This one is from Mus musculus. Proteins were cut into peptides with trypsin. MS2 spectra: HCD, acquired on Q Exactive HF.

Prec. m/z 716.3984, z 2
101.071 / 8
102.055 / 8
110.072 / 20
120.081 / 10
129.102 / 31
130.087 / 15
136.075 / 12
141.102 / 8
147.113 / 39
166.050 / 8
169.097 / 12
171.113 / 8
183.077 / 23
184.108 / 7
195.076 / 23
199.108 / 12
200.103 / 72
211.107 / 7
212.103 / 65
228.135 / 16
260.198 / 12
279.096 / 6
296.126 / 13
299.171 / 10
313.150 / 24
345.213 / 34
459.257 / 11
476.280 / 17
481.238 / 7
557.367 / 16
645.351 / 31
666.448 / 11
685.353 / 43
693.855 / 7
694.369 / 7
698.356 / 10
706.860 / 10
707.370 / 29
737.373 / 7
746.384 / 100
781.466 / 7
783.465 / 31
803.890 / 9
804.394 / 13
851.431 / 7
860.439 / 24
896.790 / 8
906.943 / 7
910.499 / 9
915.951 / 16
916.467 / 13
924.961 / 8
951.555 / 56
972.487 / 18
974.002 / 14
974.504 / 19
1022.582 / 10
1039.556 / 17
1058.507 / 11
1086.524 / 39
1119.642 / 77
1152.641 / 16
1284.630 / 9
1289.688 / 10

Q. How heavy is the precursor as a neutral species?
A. Taking the proton mass 1.00728 off the m/z and then multiplying by 2 gives 1430.782 Da.

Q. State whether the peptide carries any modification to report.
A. Nope.

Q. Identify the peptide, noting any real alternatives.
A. NPTPAPAPEPTVIK
Confidence in the match: 99%

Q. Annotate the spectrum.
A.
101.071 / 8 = n/a
102.055 / 8 = imm E
110.072 / 20 = n/a
120.081 / 10 = n/a
129.102 / 31 = y1-H2O
130.087 / 15 = y1-NH3
136.075 / 12 = n/a
141.102 / 8 = internal-PA-CO
147.113 / 39 = y1
166.050 / 8 = n/a
169.097 / 12 = internal-PA
171.113 / 8 = internal-PT-CO
183.077 / 23 = n/a
184.108 / 7 = a2
195.076 / 23 = b2-NH3
199.108 / 12 = internal-PT
200.103 / 72 = n/a
211.107 / 7 = n/a
212.103 / 65 = b2
228.135 / 16 = n/a
260.198 / 12 = y2
279.096 / 6 = n/a
296.126 / 13 = b3-NH3
299.171 / 10 = n/a
313.150 / 24 = b3
345.213 / 34 = n/a
459.257 / 11 = n/a
476.280 / 17 = y9++
481.238 / 7 = b5
557.367 / 16 = y5
645.351 / 31 = n/a
666.448 / 11 = n/a
685.353 / 43 = n/a
693.855 / 7 = n/a
694.369 / 7 = n/a
698.356 / 10 = n/a
706.860 / 10 = n/a
707.370 / 29 = n/a
737.373 / 7 = n/a
746.384 / 100 = b8
781.466 / 7 = n/a
783.465 / 31 = y7
803.890 / 9 = n/a
804.394 / 13 = n/a
851.431 / 7 = n/a
860.439 / 24 = n/a
896.790 / 8 = n/a
906.943 / 7 = n/a
910.499 / 9 = n/a
915.951 / 16 = n/a
916.467 / 13 = n/a
924.961 / 8 = n/a
951.555 / 56 = y9
972.487 / 18 = b10
974.002 / 14 = n/a
974.504 / 19 = n/a
1022.582 / 10 = y10
1039.556 / 17 = n/a
1058.507 / 11 = n/a
1086.524 / 39 = n/a
1119.642 / 77 = y11
1152.641 / 16 = n/a
1284.630 / 9 = n/a
1289.688 / 10 = n/a
Apparently also in the isolation window: AQVQLDSDHLEEDIHRLK/3 at m/z 716.04, with 200.103 = b2 | 299.171 = b3 | 781.466 = y6 | 1039.556 = y8 | 1152.641 = y9